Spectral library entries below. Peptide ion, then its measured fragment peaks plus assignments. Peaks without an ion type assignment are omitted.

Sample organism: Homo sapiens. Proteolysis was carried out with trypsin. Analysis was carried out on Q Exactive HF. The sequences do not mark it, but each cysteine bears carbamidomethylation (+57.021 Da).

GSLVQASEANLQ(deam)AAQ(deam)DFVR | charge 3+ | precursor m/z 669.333
<peaks>
	158.09: 0.16 y1-17
	173.13: 0.60 internal-SL-28
	175.12: 0.27 y1
	186.09: 0.23 internal-AN
	189.09: 0.06 internal-SE-28
	201.12: 0.22 internal-SL
	215.14: 0.10 internal-LQ(deam)-28
	217.08: 0.06 internal-SE
	228.13: 0.13 internal-VQ
	240.13: 0.45 b3-18
	243.13: 0.13 internal-LQ(deam)
	258.14: 0.22 b3
	299.17: 0.29 internal-VQA
	329.22: 0.06 a4
	357.21: 0.07 b4
	421.25: 0.26 y3
	536.28: 0.25 y4
	647.32: 0.05 y5-18
	665.33: 0.40 y5
	736.36: 0.58 y6
	807.40: 1.00 y7
	918.42: 0.14 y8-18
	936.44: 0.46 y8
	957.46: 0.07 b10
	1049.52: 0.13 y9
	1163.58: 0.05 y10
</peaks>
Reliability: 99%

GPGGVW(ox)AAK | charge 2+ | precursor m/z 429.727
<peaks>
	70.07: 0.54 immonium P
	72.08: 0.35 immonium V
	84.08: 0.16 immonium K-17
	87.06: 0.02 internal-GG-28
	115.05: 0.09 internal-GG
	127.09: 1.00 a2
	129.10: 0.33 y1-18
	130.09: 0.12 y1-17
	147.11: 0.27 y1
	155.08: 0.38 b2
	159.09: 0.06 immonium W
	212.10: 0.06 b3
	218.15: 0.13 y2
	289.19: 0.12 y3
	401.22: 0.22 y8(2+)
	420.73: 0.06 prec-18(2+)
	491.26: 0.10 y4
	647.35: 0.03 y6
	704.37: 0.26 y7
</peaks>
Reliability: 90%